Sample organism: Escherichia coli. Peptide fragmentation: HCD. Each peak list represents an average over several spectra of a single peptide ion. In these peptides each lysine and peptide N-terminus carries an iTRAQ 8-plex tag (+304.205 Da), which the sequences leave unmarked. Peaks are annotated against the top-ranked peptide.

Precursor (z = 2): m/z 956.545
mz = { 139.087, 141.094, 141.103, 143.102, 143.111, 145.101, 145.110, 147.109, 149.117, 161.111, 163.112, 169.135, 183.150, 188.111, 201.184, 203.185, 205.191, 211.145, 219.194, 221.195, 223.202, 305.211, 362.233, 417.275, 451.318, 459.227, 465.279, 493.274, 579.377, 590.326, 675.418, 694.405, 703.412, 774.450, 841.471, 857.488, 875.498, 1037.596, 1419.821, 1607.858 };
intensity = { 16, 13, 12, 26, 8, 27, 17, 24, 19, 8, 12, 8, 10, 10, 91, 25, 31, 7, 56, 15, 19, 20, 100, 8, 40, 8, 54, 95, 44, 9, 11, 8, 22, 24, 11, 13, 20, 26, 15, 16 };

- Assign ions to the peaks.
  - 183.150: internal PI-CO
- 211.145: internal PI
- 305.211: tag ion
- 362.233: b1
- 451.318: y1
- 459.227: internal PVFD
- 465.279: a2
- 493.274: b2
- 579.377: y3
- 590.326: b3
- 675.418: a4
- 694.405: y4
- 703.412: b4
- 774.450: b5
- 841.471: y5
- 857.488: b6-H2O
- 875.498: b6
- 1037.596: y7
- 1419.821: y11

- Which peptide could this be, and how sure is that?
  GMPIATPVFDGAK
Probability: 0.99

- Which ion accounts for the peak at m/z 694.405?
  The peak at m/z 694.405 is assigned to y4, which represents the last 4 residues (DGAK), charge 1+.